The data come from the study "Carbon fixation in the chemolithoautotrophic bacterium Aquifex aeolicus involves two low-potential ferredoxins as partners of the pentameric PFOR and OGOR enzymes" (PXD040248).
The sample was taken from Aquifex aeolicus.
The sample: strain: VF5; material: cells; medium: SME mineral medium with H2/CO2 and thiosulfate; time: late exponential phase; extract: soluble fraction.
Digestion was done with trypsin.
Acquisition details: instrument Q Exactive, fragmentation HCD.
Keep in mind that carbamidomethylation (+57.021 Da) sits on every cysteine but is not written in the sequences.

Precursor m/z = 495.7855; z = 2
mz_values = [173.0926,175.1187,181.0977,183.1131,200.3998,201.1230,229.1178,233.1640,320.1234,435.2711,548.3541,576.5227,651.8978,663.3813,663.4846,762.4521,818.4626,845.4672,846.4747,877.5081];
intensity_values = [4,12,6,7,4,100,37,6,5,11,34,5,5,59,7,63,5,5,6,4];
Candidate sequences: {"DLVDLFLR": "99%"}
PTMs: none
Calculated monoisotopic mass: 989.5546 Da
Error: +1.9 ppm
Matched intensity: 82%
Bonds covered: 5 of 7
Protein match: Probable S-adenosylmethionine synthase (mat, O67275)
Measured neutral mass: 989.556 Da
Order not fixed by the main ion series: D1-L2, F6-L7
Fragment matches:
m/z 175.1187: y1
m/z 201.1230: a2
m/z 229.1178: b2
m/z 435.2711: y3
m/z 548.3541: y4
m/z 663.3813: y5
m/z 762.4521: y6